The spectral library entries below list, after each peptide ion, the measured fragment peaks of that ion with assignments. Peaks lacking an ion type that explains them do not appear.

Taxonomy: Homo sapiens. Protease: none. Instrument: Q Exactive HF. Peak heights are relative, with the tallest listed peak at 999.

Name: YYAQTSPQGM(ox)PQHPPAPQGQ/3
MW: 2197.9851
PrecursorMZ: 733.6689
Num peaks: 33
186.09 80 y2-H2O
187.07 550 y2-NH3
198.12 95 PQ-CO internal
200.10 176 AQ internal
204.10 675 y2
212.10 66 QT-H2O internal
226.12 568 PQ internal
230.11 85 QT internal
266.15 91 PPA internal
283.14 346 PQG internal
299.14 999 a2
327.13 717 b2
370.17 84 a3
398.17 236 b3
412.18 302 y4-NH3
429.21 827 y4
430.18 218 PQGM(ox) internal
491.26 172 PPAPQ internal
526.23 111 b4
528.77 102 y10 2+
627.28 82 b5
628.32 404 PQHPPA internal
677.32 130 y7-NH3
694.35 827 y7
696.30 193 b6-H2O
714.31 180 b6
831.41 104 y8
996.45 168 b9
1039.50 348 y10-NH3
1056.52 896 y10
1260.58 158 y12
1421.69 62 y14-CH4SO
1485.69 446 y14
Certainty: 0.99

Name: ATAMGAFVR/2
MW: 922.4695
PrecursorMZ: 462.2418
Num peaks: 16
72.08 133 imm V
74.06 111 imm T
104.05 103 imm M
120.08 103 imm F
145.10 393 a2
155.08 239 b2-H2O
173.09 235 b2
175.12 35 y1
226.12 335 b3-H2O
244.13 30 b3
260.11 38 AMG internal
421.26 32 y3
492.29 70 y4
549.31 999 y5
680.36 329 y6
751.39 458 y7
Certainty: 0.99

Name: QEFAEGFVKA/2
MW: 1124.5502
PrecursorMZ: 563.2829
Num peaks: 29
84.05 169 imm E-H2O
84.08 211 imm K-NH3
90.06 35 y1
101.07 138 a1
102.06 34 imm E
120.08 999 imm F
191.12 50 FA-CO internal
201.09 57 AE internal
201.12 123 y2-NH3
218.15 585 y2
219.11 128 FA internal
228.17 114 VK internal
240.10 176 b2-H2O
241.08 59 b2-NH3
258.11 264 b2
317.22 154 y3
334.14 46 EGF internal
348.16 46 EFA internal
388.15 410 b3-NH3
405.18 84 b3
459.19 148 b4-NH3
521.31 321 y5
632.35 72 y6-H2O
644.27 230 b6-H2O
650.35 85 y6
721.39 347 y7
791.34 739 b7-H2O
868.45 413 y8
890.40 210 b8-H2O
Certainty: 0.99

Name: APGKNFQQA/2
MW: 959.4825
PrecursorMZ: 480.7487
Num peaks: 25
84.05 260 imm Q-NH3
84.08 89 imm K-NH3
90.06 53 y1
101.07 257 imm Q
120.08 470 imm F
141.10 516 a2
169.10 364 b2
200.10 353 y2-H2O
201.09 270 y2-NH3
218.11 201 y2
226.12 42 b3
276.14 47 FQ internal
283.18 64 PGK internal
328.16 63 y3-H2O
329.15 55 y3-NH3
354.21 45 b4
390.18 40 NFQ internal
436.23 49 b8 2+
544.29 43 PGKNF internal
672.35 53 PGKNFQ internal
743.38 138 b7
775.37 50 y7-NH3
792.40 212 y7
872.43 999 y8-NH3
889.45 960 y8
Certainty: 0.99